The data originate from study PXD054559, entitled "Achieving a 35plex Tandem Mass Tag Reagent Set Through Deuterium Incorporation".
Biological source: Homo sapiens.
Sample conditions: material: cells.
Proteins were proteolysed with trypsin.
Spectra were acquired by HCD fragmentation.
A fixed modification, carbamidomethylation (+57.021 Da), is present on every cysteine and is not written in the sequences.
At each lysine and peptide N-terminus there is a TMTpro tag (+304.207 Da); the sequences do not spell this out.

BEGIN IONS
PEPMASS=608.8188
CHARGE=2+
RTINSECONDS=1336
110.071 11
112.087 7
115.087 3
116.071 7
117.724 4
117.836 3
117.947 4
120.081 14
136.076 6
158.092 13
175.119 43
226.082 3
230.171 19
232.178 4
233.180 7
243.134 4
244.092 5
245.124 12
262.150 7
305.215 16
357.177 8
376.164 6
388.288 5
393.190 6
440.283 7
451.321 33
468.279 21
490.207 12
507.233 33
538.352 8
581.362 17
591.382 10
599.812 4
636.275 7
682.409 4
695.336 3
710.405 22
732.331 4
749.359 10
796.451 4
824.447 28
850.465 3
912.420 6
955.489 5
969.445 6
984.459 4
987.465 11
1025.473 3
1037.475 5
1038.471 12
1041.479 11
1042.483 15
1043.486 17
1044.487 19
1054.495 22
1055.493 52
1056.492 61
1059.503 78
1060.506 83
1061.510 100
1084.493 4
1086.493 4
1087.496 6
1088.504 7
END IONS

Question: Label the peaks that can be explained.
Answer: y1 +R = 175.119, y2 +S = 262.150, y3 +M = 393.190, y4 +N = 507.233, y5 +E = 636.275, y6 +I = 749.359, b1 +Y = 468.279, b2 +I = 581.362, b3 +E = 710.405, b4 +N = 824.447, b5 +M = 955.489, y1-NH3 = 158.092, y2-NH3 = 245.124, y3-NH3 = 376.164, y4-NH3 = 490.207, y6-NH3 = 732.331, a1 = 440.283, a3 = 682.409, a4 = 796.451, p-H2O^2+ = 599.812, int IEN = 357.177, imm. R-NH3 = 112.087, imm. Y = 136.076, whole tag = 305.215

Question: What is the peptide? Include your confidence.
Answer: YIENMSR, 99%

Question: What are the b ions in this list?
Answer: b1, b2, b3, b4 and b5.